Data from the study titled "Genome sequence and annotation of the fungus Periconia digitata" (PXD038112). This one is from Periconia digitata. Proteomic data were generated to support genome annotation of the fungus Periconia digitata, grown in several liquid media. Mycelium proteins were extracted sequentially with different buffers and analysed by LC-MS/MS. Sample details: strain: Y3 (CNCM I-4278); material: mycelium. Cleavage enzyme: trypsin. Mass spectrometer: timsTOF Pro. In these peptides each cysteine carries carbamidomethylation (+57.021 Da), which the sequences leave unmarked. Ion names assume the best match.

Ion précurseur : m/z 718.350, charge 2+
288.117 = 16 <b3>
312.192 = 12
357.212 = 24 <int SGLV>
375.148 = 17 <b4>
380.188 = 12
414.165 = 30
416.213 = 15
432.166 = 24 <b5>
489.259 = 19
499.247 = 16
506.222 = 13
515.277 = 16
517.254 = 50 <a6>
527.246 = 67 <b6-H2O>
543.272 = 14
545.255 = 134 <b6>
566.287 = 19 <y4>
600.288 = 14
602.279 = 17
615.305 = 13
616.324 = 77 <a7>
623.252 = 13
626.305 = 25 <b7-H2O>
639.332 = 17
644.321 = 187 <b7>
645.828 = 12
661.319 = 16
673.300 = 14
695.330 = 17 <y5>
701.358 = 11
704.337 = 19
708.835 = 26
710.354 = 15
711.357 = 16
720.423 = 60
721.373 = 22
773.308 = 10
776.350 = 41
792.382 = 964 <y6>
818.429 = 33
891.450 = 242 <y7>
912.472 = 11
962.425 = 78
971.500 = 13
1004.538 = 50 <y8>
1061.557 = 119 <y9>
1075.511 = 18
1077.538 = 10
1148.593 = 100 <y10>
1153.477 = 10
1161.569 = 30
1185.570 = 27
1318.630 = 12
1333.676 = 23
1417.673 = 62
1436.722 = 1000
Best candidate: TGESGLVPEEYVR
Match confidence: 0.99
Other candidates: none in contention
Modified residues: none; Molecular formula: C62H98N16O23; Calculated mass: 1434.6991 Da; Explained intensity: 54%; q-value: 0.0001; Protein's organism: Periconia digitata